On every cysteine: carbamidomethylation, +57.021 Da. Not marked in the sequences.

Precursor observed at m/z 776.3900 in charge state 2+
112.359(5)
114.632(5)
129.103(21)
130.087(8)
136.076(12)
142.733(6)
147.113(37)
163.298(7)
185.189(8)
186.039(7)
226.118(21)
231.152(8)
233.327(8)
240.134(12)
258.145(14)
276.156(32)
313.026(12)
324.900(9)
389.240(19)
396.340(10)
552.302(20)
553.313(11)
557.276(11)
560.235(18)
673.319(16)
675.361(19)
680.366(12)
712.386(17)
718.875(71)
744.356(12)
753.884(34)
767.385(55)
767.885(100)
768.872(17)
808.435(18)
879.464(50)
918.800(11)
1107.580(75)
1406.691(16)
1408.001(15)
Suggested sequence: DSNKDLAQQYLEK (confident)
Modifications: none; Precursor mass error: +5.0 ppm; Matched intensity: 71%; Protein's organism: Homo sapiens; Neutral mass: 1550.765 Da
Identified fragments:
m/z 767.885: p-NH3++
m/z 1107.580: y9
m/z 718.875: y12++
m/z 767.385: p-H2O++
m/z 879.464: y7
m/z 147.113: y1
m/z 276.156: y2
m/z 129.103: y1-H2O
m/z 552.302: y4
m/z 389.240: y3
m/z 675.361: y11++
m/z 560.235: b5
m/z 808.435: y6
m/z 673.319: b6
m/z 258.145: y2-H2O
m/z 744.356: b7
m/z 680.366: y5
m/z 136.076: Imm-Y
m/z 130.087: y1-NH3

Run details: Sample source (organism): Homo sapiens. Acquired with HCD fragmentation.